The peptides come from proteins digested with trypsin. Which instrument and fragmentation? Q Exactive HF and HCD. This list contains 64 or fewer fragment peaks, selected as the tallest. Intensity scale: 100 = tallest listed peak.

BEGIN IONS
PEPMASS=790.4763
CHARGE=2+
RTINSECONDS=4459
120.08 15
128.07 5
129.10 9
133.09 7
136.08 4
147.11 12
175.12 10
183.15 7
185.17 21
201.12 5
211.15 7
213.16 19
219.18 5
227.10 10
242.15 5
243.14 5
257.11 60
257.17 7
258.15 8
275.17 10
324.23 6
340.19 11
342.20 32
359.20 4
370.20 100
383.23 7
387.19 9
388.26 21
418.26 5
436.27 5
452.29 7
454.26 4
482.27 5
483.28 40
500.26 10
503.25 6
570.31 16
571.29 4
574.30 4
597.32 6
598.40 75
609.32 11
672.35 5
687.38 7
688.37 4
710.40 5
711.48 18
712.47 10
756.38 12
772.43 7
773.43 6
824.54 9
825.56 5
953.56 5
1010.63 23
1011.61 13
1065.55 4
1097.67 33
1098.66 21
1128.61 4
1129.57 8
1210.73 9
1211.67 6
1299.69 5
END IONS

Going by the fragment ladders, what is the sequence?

The uncharged mass of the precursor at m/z 790.4763 (2+) is 1578.938 Da.

Here is the y series, read from the C-terminus and starting from water plus a proton (19.018):
y1 147.11: +128.09 = K
y2 275.17: +128.06 = Q
y3 388.26: +113.09 = L/I
y5 598.40: +210.14 = possibly L/I + P
y6 711.48: +113.08 = L/I
y? 1010.63: +299.15 = possibly L/I + W
y? 1097.67: +87.04 = S
The whole peptide (MH+) lies 482.28 above the last y ion, matching a stretch of undetermined residues

b ions read from the N-terminal end; the starting point is a proton (1.007):
b1 128.07: +127.06 = V with the terminal +27.99
b2 257.11: +129.04 = E
b3 370.20: +113.09 = L/I
b4 483.28: +113.08 = L/I
b5 570.31: +87.03 = S
b? 756.38: +186.07 = possibly W, or A + D, or E + G

From b 756.38, y 711.48 and the neutral mass: 113.09 = L/I

These steps get as far as [Formyl]-VELLS[186.07]LL[210.14]LQK, leaving the gaps open. L stands for leucine or isoleucine, which have the same mass.

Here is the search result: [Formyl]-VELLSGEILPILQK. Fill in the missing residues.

The gap of 186.07 is GE, calculated 186.064.
The gap of 210.14 is PI, calculated 210.137.
Peptide mass: 1578.923 Da (calculated).

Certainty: high, 90%
Identified fragments:
b3 370.20
y5 598.40
b2 257.11
b4 483.28
y10 1097.67
a3 342.20
y9 1010.63
y3 388.26
y6 711.48
b5 570.31
y1 147.11
b7 756.38
b6-H2O 609.32
y2 275.17
y11 1210.73
y1-H2O 129.10
int. LSGE 387.19
y2-NH3 258.15
int. LP 211.15
int. LP-CO 183.15
int. PILQ 452.29
int. LQ 242.15
b1 128.07
int. LS 201.12
int. EL 243.14